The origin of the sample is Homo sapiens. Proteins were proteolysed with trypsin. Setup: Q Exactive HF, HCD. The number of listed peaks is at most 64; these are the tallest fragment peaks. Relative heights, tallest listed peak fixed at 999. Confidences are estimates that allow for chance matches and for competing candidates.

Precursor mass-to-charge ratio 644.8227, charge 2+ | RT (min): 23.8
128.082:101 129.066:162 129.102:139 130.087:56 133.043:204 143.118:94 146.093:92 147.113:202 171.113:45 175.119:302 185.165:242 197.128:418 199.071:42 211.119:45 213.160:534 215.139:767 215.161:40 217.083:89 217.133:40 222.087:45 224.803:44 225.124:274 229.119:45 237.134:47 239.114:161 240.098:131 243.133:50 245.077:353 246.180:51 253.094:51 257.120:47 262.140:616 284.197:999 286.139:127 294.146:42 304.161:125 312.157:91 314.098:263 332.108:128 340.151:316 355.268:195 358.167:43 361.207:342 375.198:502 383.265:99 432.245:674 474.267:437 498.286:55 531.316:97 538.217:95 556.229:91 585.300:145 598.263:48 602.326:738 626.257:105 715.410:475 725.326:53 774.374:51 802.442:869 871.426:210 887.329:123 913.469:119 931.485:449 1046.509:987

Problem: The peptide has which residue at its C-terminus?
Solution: Arginine, written R.

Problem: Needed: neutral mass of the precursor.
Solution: First m/z − 1.00728, then × 2: 1287.631 Da.

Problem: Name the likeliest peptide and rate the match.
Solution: ELDESLQVAER, probability 99%

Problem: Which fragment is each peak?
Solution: [(1046.509, "y9"), (802.442, "y7"), (215.139, "a2"), (602.326, "y5"), (375.198, "y3"), (715.410, "y6"), (931.485, "y8"), (474.267, "y4"), (245.077, "internal DE"), (340.151, "b3-H2O"), (175.119, "y1"), (225.124, "b2-H2O"), (314.098, "internal DES-H2O"), (585.300, "y5-NH3"), (332.108, "internal DES"), (304.161, "y2"), (913.469, "y8-H2O"), (143.118, "internal VA-CO"), (556.229, "b5-H2O"), (217.083, "internal ES"), (243.133, "b2"), (229.119, "internal LD"), (171.113, "internal VA"), (199.071, "internal ES-H2O")]

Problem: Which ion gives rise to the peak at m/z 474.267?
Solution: The signal at m/z 474.267 corresponds to y4, namely the last 4 residues (VAER), charge 1+.

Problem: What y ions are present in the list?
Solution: y1, y2, y3, y4, y5, y6, y7, y8 and y9.